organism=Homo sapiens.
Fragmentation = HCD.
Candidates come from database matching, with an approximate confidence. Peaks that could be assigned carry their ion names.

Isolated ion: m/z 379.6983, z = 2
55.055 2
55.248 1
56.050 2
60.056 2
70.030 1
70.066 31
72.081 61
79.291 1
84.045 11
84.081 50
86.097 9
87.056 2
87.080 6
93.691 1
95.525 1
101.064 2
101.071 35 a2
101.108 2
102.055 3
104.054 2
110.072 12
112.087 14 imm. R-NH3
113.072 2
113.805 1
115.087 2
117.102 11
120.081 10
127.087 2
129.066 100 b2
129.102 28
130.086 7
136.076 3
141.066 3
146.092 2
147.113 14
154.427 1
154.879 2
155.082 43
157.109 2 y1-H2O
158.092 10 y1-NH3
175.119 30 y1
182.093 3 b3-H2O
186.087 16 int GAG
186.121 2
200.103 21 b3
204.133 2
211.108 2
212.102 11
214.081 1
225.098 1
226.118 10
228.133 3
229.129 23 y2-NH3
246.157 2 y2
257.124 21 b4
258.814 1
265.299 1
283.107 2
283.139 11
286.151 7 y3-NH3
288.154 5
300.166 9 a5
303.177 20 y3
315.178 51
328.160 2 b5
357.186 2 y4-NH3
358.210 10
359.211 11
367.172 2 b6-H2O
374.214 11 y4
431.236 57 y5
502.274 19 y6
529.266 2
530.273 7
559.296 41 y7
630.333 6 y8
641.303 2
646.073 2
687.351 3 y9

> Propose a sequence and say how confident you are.
AGAGAGAGAR
Confidence: 99%

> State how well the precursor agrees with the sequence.
Compared with the calculated m/z (379.6988), the error amounts to -1.4 ppm.

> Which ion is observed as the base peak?
The peak at m/z 129.066 belongs to b2, i.e. the first 2 residues (AG), charge 1+.

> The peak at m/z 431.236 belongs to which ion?
The signal at m/z 431.236 corresponds to y5, namely the last 5 residues (GAGAR), charge 1+.

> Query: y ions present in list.
y1, y2, y3, y4, y5, y6, y7, y8 and y9.